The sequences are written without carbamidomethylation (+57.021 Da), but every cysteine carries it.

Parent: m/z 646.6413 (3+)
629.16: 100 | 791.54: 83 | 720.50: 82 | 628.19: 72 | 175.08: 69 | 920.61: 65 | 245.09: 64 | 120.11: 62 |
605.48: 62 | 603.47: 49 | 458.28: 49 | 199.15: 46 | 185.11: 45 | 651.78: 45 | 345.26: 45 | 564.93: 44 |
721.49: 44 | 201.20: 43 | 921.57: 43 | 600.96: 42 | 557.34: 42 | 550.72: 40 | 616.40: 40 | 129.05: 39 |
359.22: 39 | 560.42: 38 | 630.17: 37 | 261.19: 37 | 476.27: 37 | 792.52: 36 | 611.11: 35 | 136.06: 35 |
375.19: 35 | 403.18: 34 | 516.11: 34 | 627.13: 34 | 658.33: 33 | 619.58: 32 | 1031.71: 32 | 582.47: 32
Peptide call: DSAESDAITQEADFLGIR (prob. 0.90)
Modifications: none
Error: +0.3 ppm
Intensity explained: 42%
Cleavages seen: 7 of 17
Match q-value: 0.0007
From protein: Kelch repeat and K+ channel tetramerisation domain containing protein (TGME49_262150, S8F4L7)
What each peak is:
345.26,y3
458.28,y4
605.48,y5
720.50,y6
791.54,y7
920.61,y8
403.18,b4
185.11,b2-18
600.96,b12-18^2+
175.08,y1 or a2
658.33,b7-18 or b13-18^2+
120.11,immonium F
721.49,y6 13C
792.52,y7 13C
921.57,y8 13C

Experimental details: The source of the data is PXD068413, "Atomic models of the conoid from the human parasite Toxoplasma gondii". Species of origin: Toxoplasma gondii. Digested with trypsin. Instrument used: Orbitrap Eclipse. Expect fragment mass errors of up to 0.5 m/z.